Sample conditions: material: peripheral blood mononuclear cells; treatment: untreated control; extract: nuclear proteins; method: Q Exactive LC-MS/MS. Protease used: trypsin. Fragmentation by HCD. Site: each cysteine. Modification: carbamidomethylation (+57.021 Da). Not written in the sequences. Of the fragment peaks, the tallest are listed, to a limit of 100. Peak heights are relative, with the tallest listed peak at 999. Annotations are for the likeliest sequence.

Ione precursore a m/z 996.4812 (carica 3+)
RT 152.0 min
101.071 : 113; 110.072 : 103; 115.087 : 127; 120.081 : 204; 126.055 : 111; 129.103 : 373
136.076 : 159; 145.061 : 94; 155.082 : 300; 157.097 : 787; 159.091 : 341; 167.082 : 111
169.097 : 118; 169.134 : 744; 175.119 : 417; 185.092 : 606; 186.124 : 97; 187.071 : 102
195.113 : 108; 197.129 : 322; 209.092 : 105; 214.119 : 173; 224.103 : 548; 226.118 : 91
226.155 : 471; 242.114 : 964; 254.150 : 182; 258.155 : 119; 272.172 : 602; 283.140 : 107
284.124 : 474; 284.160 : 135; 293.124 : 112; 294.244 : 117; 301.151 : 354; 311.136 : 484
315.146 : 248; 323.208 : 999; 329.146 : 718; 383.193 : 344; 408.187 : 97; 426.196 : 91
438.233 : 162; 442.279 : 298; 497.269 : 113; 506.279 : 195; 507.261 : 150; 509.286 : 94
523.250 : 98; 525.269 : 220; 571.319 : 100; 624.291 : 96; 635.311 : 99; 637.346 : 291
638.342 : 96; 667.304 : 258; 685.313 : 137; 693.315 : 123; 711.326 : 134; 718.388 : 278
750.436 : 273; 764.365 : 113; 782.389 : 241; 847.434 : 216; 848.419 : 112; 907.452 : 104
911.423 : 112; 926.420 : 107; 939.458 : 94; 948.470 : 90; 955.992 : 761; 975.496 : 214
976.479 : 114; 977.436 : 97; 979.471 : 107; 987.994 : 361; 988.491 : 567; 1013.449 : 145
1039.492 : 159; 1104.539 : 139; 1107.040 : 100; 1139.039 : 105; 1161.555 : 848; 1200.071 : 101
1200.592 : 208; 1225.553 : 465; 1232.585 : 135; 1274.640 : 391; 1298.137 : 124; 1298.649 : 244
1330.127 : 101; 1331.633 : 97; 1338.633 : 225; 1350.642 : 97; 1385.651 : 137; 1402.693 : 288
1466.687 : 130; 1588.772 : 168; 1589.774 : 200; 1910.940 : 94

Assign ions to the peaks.
m/z 101.071: Imm-Q
m/z 120.081: Imm-F
m/z 157.097: a2
m/z 159.091: Imm-W
m/z 167.082: b2-H2O
m/z 175.119: y1
m/z 185.092: b2
m/z 214.119: a3
m/z 224.103: b3-H2O
m/z 242.114: b3
m/z 254.150: internal-PVG
m/z 258.155: y2-CH4SO
m/z 284.160: internal-SPV
m/z 301.151: a4
m/z 311.136: b4-H2O
m/z 323.208: internal-PPK
m/z 329.146: b4
m/z 383.193: internal-PVGE
m/z 408.187: b5-H2O
m/z 426.196: b5
m/z 438.233: internal-PGSPV
m/z 442.279: y4-CH4SO
m/z 497.269: a6
m/z 506.279: y4
m/z 507.261: b6-H2O
m/z 509.286: internal-PPKW
m/z 525.269: b6
m/z 571.319: y5-CH4SO
m/z 635.311: y5
m/z 637.346: internal-PPKWQ
m/z 693.315: b8-H2O
m/z 711.326: b8
m/z 718.388: y6-CH4SO
m/z 764.365: y6-H2O
m/z 782.389: y6
m/z 847.434: y7-CH4SO
m/z 911.423: y7
m/z 926.420: b11
m/z 939.458: y15++
m/z 955.992: y16-CH4SO++
m/z 979.471: y16-NH3++
m/z 987.994: y16++
m/z 988.491: y16++ iso1
m/z 1013.449: b12
m/z 1039.492: y8
m/z 1139.039: y20++
m/z 1161.555: y10-CH4SO
m/z 1225.553: y10
m/z 1232.585: b24-H2O++
m/z 1274.640: y11-CH4SO
m/z 1298.137: y24-CH4SO++
m/z 1298.649: y24-CH4SO++ iso1
m/z 1330.127: y24++
m/z 1338.633: y11
m/z 1402.693: y12-CH4SO
m/z 1466.687: y12
m/z 1588.772: y13-CH4SO
m/z 1589.774: y13-CH4SO iso1

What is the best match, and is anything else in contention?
{"SPGSPVGEGTGSPPKWQIGEQEFEALM[Oxidation]R": "99%"}